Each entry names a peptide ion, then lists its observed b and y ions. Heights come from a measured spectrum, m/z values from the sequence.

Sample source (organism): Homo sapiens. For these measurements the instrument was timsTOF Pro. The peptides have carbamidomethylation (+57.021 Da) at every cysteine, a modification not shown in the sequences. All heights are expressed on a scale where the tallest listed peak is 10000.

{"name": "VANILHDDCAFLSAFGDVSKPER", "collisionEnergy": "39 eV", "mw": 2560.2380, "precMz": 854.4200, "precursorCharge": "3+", "x": [285.156,398.240,401.214,439.722,444.233,511.324,517.767,519.737,529.309,553.285,555.256,596.801,616.341,628.790,648.383,653.344,685.332,715.410,728.848,763.410,830.437,878.437,887.458,957.439,1016.975,1025.968,1034.526,1038.467,1082.510,1105.564,1109.504,1192.596,1196.073,1256.573,1305.680,1369.657,1452.748,1456.689,1527.726], "ab": [2384,6025,6489,5630,3511,2450,10000,3311,2517,4966,8081,2981,3774,8477,3047,1920,5298,1324,3113,795,2318,2583,6621,3774,2119,3113,4172,3047,729,1920,8677,3511,795,2915,3643,2053,1259,1788,2781], "annotation": ["b3","b4","y3","b8 2+","y8 2+","b5","y9 2+","b9 2+","y4","y10 2+","b10 2+","y11 2+","y5","b11 2+","b6","y12 2+","b12 2+","y6","b13 2+","b7","y7","b8","y8","y17 2+","b19 2+","y18 2+","y9","b9","y19 2+","y10","b10","y11","y21 2+","b11","y12","b12","y13","b13","b14"]}

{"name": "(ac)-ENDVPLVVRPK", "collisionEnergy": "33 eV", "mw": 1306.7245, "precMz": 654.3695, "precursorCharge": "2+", "x": [244.166,597.251,598.404,710.336,711.488,808.540,1064.573,1161.626], "ab": [10000,5000,3953,3872,2983,3145,2419,6855], "annotation": ["y2","b5","y5","b6","y6","y7","b9","b10"]}

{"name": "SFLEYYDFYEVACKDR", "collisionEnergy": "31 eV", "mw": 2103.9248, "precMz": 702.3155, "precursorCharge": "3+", "x": [235.108,348.192,520.745,578.271,594.279,649.309,748.377,814.856,877.420,879.377,935.919,1040.483,1187.551], "ab": [3582,6416,6416,6865,10000,7017,1940,4478,3730,8208,9106,5972,4180], "annotation": ["b2","b3","y8 2+","y4","y9 2+","y5","y6","y12 2+","y7","y13 2+","y14 2+","y8","y9"]}

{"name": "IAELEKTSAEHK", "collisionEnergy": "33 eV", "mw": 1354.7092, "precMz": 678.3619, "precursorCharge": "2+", "x": [413.214,484.251,556.298,872.472,1171.595], "ab": [5601,8267,5200,10000,3201], "annotation": ["y3","y4","b5","b8","y10"]}

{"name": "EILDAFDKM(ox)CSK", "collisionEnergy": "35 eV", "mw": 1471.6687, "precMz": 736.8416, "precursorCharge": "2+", "x": [243.134,356.218,394.175,471.245,541.211,542.282,669.306,784.333,931.401,1002.438,1079.508,1117.465,1230.549,1343.633], "ab": [2610,10000,7246,9854,2754,6230,6230,6089,7246,4058,3188,7534,3623,3044], "annotation": ["b2","b3","y3","b4","y4","b5","y5","y6","y7","y8","b9","y9","y10","y11"]}

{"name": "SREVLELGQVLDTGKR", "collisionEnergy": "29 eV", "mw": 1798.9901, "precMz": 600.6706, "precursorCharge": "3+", "x": [345.201,357.693,360.235,394.735,414.235,442.745,461.283,472.251,487.275,506.775,543.817,556.309,576.310,585.336,608.338,670.364,689.394,714.378,788.462,827.462,884.484,916.521,973.543,1012.542,1086.627,1111.611,1224.695], "ab": [3984,3984,3125,3047,3516,3828,7422,5312,4297,5391,4375,8281,4609,4688,2656,3672,10000,5781,4531,3750,4219,1641,2500,3828,1562,4141,859], "annotation": ["y6 2+","b6 2+","y3","y7 2+","b7 2+","b8 2+","y4","b4","y9 2+","b9 2+","y10 2+","b10 2+","y5","b5","y11 2+","b12 2+","y6","b6","y7","b7","b8","y8","y9","b9","y10","b10","b11"]}

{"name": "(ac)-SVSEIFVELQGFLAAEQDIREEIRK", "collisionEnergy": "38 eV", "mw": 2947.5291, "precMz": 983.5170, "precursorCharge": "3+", "x": [229.118,316.150,415.746,416.298,445.193,472.288,558.277,693.870,705.345,729.389,804.414,859.465,887.976,933.456,943.568,952.005,1008.547,1046.540,1073.069,1122.603,1196.137,1231.620,1252.679,1317.200,1360.716,1378.689], "ab": [5269,3125,5088,2053,7769,9644,5000,4910,5269,5181,4465,1697,3928,804,893,4285,3215,3394,4822,10000,4197,6250,6338,3840,9194,1875], "annotation": ["b2","b3","y6 2+","y3","b4","y7 2+","b5","y11 2+","b6","y12 2+","b7","y14 2+","y15 2+","b8","y7","y16 2+","y17 2+","b9","y18 2+","y19 2+","y20 2+","b11","y21 2+","y22 2+","y23 2+","b12"]}

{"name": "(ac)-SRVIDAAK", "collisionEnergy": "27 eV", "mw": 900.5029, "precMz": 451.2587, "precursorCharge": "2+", "x": [289.187,385.219,404.214,498.303,613.330,684.367,755.405], "ab": [3435,1656,1288,5400,10000,3987,5029], "annotation": ["y3","b3","y4","b4","b5","b6","b7"]}

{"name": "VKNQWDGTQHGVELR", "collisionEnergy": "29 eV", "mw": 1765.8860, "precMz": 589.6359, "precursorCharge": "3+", "x": [288.203,342.214,498.765,556.278,573.336,597.786,649.318,770.369,1111.549,1297.628], "ab": [10000,7856,6572,4143,5430,8145,6431,8145,3142,4570], "annotation": ["y2","b3","y9 2+","y10 2+","y5","b10 2+","y11 2+","y13 2+","y10","y11"]}

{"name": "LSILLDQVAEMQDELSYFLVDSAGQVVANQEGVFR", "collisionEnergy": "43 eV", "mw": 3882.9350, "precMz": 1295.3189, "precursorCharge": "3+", "x": [322.187,421.256,607.320,735.378,882.529,920.458,953.567,1118.595,1213.650,1214.611,1303.675], "ab": [10000,7969,3750,2812,7031,4062,1562,5156,6562,1406,5625], "annotation": ["y2","y3","y5","y6","b8","y8","b9","y10","b11","y22 2+","y12"]}

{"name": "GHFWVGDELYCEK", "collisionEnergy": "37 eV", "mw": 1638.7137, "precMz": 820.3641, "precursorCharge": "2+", "x": [195.088,342.156,528.235,627.304,799.352,841.376,956.403,1013.424,1041.479,1112.493,1298.572,1445.641], "ab": [10000,7974,4937,5063,6074,4177,7974,6709,9116,7471,4050,1140], "annotation": ["b2","b3","b4","b5","b7","y6","y7","y8","b9","y9","y10","y11"]}

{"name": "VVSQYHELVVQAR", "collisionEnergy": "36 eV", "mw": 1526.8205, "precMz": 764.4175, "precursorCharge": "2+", "x": [246.156,374.215,414.235,473.283,572.352,577.298,685.436,714.357,814.478,843.400,951.537,956.484,1055.552,1114.600,1154.620,1282.679,1329.691], "ab": [6392,2050,5820,4263,5244,901,6968,4673,10000,2622,4917,6475,3032,3032,1968,5327,4016], "annotation": ["y2","y3","b4","y4","y5","b5","y6","b6","y7","b7","y8","b8","b9","y9","b10","b11","y11"]}

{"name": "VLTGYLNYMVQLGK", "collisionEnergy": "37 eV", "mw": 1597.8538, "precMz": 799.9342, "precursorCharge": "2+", "x": [213.160,314.207,317.218,371.229,445.277,534.292,544.345,647.376,675.386,761.419,838.449,924.483,952.492,1065.576,1228.639,1285.661,1386.709,1499.793], "ab": [3674,5981,6152,3418,9058,5469,3503,2991,3760,3674,1624,2991,10000,3333,3418,4785,4102,854], "annotation": ["b2","b3","y3","b4","y4","b5","y5","b6","y6","b7","y7","b8","y8","y9","y10","y11","y12","y13"]}